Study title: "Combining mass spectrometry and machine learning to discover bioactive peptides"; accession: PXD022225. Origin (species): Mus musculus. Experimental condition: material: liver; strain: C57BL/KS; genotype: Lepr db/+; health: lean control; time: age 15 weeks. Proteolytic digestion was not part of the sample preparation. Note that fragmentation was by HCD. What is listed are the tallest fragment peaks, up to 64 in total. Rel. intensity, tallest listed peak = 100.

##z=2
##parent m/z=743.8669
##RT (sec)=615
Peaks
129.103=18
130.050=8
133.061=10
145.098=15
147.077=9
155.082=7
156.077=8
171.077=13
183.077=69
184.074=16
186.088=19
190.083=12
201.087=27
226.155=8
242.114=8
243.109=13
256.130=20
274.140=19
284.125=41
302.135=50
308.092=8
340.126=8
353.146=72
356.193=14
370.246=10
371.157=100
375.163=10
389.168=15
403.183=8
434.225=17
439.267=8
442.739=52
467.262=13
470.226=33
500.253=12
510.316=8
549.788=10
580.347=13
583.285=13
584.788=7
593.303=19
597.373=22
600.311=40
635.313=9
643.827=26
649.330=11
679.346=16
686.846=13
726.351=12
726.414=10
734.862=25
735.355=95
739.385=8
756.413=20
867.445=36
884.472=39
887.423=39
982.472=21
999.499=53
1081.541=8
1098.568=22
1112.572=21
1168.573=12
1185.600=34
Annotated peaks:
m/z 133.061: y(1) +N
m/z 190.083: y(2) +G
m/z 375.163: y(4) +GQ
m/z 600.311: y(6) +PK
m/z 756.413: y(7) +R
m/z 884.472: y(8) +Q
m/z 442.739: y(8)(2+)
m/z 999.499: y(9) +D
m/z 500.253: y(9)(2+)
m/z 1098.568: y(10) +V
m/z 549.788: y(10)(2+)
m/z 1185.600: y(11) +S
m/z 593.303: y(11)(2+)
m/z 643.827: y(12)(2+) +T
m/z 679.346: y(13)(2+) +A
m/z 130.050: b(1) +[+42.0106]-S
m/z 201.087: b(2) +A
m/z 302.135: b(3) +T
m/z 389.168: b(4) +S
m/z 887.423: b(8)
m/z 1112.572: b(10) +PK
m/z 649.330: b(12)(2+) +GQ
m/z 583.285: y(6)-NH3
m/z 739.385: y(7)-NH3
m/z 867.445: y(8)-NH3
m/z 434.225: y(8)-NH3(2+)
m/z 982.472: y(9)-NH3
m/z 1081.541: y(10)-NH3
m/z 1168.573: y(11)-NH3
m/z 584.788: y(11)-NH3(2+)
m/z 635.313: y(12)-NH3(2+)
m/z 183.077: b(2)-H2O
m/z 284.125: b(3)-H2O
m/z 371.157: b(4)-H2O
m/z 470.226: b(5)-H2O
m/z 274.140: a(3)
m/z 734.862: precursor-H2O(2+)
m/z 735.355: precursor-NH3(2+)
m/z 186.088: int. GQ
m/z 226.155: int. PK
m/z 243.109: int. GQG
m/z 403.183: int. TSVD
m/z 510.316: int. QRPK
Sequence: [+42.0106]-SATSVDQRPKGQGN
Conf.: confident, 99%
Mods: acetylation on the N-terminus | Formula: C59H99N21O24 | Matched intensity: 78% | Cleavages seen: 11 of 13 | Protein: YTH domain-containing family protein 3 (Ythdf3, Q8BYK6) | Taxon: Mus musculus